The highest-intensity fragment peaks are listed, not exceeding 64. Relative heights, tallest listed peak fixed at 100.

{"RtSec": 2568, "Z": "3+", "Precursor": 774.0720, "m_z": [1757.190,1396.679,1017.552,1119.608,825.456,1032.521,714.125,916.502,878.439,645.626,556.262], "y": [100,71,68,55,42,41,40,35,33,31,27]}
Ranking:
* ILAAGAEQAVDYTTEDIELAVK	0.60
* something else	0.40
Annotation: [(825.456, "b9"), (916.502, "y8"), (1017.552, "y9"), (1396.679, "y12")]

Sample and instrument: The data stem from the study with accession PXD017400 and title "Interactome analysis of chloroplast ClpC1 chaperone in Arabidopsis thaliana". Sample: Arabidopsis thaliana. The sample: material: rosette leaf, StrepTactin affinity eluate. The proteins had been digested by trypsin. Mass spectrometer used: Q Exactive.